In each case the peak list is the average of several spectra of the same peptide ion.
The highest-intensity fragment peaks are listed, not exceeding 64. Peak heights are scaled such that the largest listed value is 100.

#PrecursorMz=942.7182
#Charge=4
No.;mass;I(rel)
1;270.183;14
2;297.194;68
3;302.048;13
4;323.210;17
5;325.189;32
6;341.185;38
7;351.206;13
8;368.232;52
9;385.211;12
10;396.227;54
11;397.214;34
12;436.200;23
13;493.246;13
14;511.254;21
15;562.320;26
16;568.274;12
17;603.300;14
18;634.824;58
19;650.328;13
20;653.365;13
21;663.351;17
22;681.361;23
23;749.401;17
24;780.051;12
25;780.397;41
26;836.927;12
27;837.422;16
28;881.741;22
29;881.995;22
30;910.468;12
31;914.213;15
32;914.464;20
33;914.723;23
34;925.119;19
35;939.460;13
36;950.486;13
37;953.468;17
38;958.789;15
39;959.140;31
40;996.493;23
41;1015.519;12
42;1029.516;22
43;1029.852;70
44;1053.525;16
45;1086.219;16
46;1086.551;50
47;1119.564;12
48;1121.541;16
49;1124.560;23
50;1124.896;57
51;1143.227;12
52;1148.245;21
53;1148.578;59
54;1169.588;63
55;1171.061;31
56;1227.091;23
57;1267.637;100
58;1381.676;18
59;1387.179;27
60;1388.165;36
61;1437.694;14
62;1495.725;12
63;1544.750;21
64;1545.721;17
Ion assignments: 562.320 [y5]; 1267.637 [y13]; 1381.676 [y14 +N]; 1544.750 [y15 +Y]; 836.927 [y16++ +K]; 950.486 [y19++ +GGI]; 1169.588 [y23++]; 780.051 [y23+++]; 1227.091 [y24++ +N[Deamidated]]; 959.140 [y28+++]; 1029.852 [y30+++ +VI]; 1086.551 [y32+++ +GI]; 1124.896 [y33+++ +D]; 1148.578 [y34+++ +A]; 914.213 [y36++++ +PL]; 325.189 [b4]; 396.227 [b5 +A]; 511.254 [b6 +D]; 568.274 [b7 +G]; 681.361 [b8 +I]; 493.246 [b6-H2O]; 663.351 [b8-H2O]; 297.194 [a4]; 368.232 [a5]; 653.365 [a8]; 270.183 [int GIV]; 385.211 [int DGIV]; 397.214 [int PLAD]; 837.422 [y16++ M+1]; 914.464 [y36++++ M+1]; 914.723 [y36++++ M+2]
Top candidate: GGPLADGIVITPSHN[Deamidated]PPEDGGIKYNPPNGGPADTNVTK
Posterior probability: 80%

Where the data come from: The biological source of the sample is Escherichia coli. The fragments were produced by HCD.